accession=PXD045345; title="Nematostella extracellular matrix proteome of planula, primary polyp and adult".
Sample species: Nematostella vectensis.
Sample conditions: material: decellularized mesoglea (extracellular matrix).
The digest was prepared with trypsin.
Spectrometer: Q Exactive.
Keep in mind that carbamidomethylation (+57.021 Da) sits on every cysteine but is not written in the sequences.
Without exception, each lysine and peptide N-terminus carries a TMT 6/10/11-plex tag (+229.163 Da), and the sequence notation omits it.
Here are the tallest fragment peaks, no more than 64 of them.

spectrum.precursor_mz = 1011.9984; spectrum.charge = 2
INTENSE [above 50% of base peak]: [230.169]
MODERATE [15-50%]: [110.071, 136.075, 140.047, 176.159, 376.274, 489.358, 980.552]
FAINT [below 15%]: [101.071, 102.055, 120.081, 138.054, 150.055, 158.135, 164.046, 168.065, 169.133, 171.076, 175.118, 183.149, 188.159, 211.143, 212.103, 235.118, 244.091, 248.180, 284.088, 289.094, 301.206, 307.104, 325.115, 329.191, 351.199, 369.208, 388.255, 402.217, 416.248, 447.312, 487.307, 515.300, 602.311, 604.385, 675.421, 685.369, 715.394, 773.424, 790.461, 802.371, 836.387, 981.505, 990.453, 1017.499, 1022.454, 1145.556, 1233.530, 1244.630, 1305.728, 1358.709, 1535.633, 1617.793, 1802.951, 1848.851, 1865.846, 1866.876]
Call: WGEICDQDWDIK
Match probability: 99%
Other possibilities: none close
Modified residues: only the fixed ones
Calculated monoisotopic mass: 2021.9923 Da
Mass error: -4.9 ppm
Backbone bonds with an ion: 8 of 11
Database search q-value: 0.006
Protein match: SRCR domain-containing protein (NEMVEDRAFT_v1g230058, A7SEY1)
Order not shown by the fragments: G2-E3, C5-D6, Q7-D8
Explained peaks: [(376.27, "y1"), (489.36, "y2"), (604.39, "y3"), (790.46, "y4"), (416.25, "b1"), (602.31, "b3"), (715.39, "b4"), (990.45, "b6"), (1233.53, "b8"), (388.26, "a1"), (101.07, "imm. Q"), (102.06, "imm. E"), (230.17, "whole tag")]